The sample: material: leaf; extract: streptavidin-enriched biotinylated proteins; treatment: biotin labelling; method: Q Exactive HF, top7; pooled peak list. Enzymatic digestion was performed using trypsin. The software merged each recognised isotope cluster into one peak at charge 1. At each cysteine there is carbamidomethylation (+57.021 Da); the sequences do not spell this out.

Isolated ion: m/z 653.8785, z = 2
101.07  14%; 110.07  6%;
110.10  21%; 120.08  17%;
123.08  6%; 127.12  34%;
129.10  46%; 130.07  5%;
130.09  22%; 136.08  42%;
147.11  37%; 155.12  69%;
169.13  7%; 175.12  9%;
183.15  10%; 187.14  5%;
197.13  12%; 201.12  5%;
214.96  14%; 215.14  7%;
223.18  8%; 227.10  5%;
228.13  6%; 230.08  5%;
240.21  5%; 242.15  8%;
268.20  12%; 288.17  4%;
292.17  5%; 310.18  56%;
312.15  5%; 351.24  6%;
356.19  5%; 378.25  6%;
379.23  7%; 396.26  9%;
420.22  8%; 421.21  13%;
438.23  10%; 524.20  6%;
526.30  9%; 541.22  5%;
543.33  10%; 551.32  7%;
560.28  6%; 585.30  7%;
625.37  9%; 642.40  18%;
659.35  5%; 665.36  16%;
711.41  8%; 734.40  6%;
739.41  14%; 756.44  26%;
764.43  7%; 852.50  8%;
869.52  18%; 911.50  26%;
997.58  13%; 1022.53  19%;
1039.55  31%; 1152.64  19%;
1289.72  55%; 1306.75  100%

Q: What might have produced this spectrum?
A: [+26.0157]-KLQFVNLQYK [probable, 90%]

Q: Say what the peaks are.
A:
y1	147.11
y2	310.18
y3	438.23
y4	551.32
y5	665.36
y6	764.43
y7	911.50
y8	1039.55
y9	1152.64
b1	155.12
b2	268.20
b3	396.26
b4	543.33
b5	642.40
b6	756.44
b7	869.52
b8	997.58
y1-H2O	129.10
y1-NH3	130.09
y2-H2O	292.17
y3-H2O	420.22
y3-NH3	421.21
y8-NH3	1022.53
b3-H2O	378.25
b3-NH3	379.23
b4-NH3	526.30
b5-NH3	625.37
b6-NH3	739.41
b7-NH3	852.50
a1	127.12
a2	240.21
p	1306.75
int(NL)	228.13
int(LQ)	242.15
int(NLQ)	356.19
immonium Q	101.07
immonium F	120.08
immonium Y	136.08

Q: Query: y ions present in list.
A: y1, y2, y3, y4, y5, y6, y7, y8 and y9.

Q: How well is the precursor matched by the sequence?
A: The expected m/z is 653.8795, making the error -1.6 ppm.

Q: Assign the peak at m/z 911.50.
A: m/z 911.50 corresponds to y7, i.e. the last 7 residues (FVNLQYK), charge 1+.